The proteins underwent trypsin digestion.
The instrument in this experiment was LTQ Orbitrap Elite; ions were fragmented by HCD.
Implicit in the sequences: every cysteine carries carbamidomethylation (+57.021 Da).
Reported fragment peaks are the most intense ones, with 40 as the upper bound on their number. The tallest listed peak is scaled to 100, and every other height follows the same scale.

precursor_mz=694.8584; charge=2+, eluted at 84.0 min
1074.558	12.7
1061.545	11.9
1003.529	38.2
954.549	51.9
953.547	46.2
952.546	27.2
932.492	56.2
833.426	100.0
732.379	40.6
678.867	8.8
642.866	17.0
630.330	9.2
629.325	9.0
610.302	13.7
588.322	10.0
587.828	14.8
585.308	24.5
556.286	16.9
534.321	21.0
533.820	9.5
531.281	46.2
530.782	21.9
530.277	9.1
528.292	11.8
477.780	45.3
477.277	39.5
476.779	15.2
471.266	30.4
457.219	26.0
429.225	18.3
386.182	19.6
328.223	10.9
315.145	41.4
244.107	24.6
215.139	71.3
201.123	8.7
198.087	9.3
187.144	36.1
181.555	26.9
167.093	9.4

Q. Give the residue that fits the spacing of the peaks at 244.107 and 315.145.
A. It works out to 71.038, which fits alanine (A) (residue mass 71.037).

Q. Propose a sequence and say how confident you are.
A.
1) GWAAAVTFNPQAR (prob. 0.99)

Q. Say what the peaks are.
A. 201.123 = int(VT), 244.107 = b2, 315.145 = b3, 386.182 = b4, 429.225 = a5, 457.219 = b5, 471.266 = y4, 528.292 = a6, 556.286 = b6, 585.308 = y5, 732.379 = y6, 833.426 = y7, 932.492 = y8, 1003.529 = y9, 1074.558 = y10